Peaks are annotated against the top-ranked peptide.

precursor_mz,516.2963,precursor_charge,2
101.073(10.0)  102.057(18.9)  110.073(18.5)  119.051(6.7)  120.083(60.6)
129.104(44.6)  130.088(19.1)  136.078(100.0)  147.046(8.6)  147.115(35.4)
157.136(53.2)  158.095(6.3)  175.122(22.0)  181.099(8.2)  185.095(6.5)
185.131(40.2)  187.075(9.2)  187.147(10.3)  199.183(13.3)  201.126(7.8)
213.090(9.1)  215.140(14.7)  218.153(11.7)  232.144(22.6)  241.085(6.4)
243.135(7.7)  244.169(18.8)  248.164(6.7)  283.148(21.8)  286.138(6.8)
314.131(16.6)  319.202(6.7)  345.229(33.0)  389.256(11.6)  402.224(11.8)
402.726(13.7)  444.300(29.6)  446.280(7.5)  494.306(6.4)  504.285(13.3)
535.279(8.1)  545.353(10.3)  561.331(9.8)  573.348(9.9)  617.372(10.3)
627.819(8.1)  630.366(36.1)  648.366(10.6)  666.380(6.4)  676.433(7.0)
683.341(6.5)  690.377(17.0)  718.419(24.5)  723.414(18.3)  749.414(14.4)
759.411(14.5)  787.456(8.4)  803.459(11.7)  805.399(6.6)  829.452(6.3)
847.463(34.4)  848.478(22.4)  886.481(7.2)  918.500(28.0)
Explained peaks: y1 +R (175.122), y3 +IT (389.256), y4 +D (504.285), y5 +L (617.372), y6 +T (718.419), y7 +E (847.463), y8 +A (918.500), b2 +IA (185.131), y1-NH3 (158.095), y7-H2O (829.452), a2 (157.136), immonium E (102.057)
Match: IAETLDITR
Confidence: very strong
Next best: none close
Monoisotopic mass: 1030.5659 Da
Backbone bonds with an ion: 7 of 8
From protein: ABC transporter ATP-binding protein (CKN69_11400, A0A2R8A104)
Protein's organism: Carnobacterium divergens
Order not fixed by the main ion series: I7-T8
Apparently also in the isolation window: KLGFVGGQEGEVIGR, 3+, precursor 515.96. Ions: y2 (232.144), y3 (345.229), y4 (444.300), b4 (446.280), b5 (545.353), y5 (573.348), y6 (630.366), y7 (759.411), b8 (787.456)

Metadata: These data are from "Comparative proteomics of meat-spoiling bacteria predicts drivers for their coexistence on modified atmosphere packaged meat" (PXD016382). Protease used: trypsin. Which instrument and fragmentation? Q Exactive HF-X and HCD.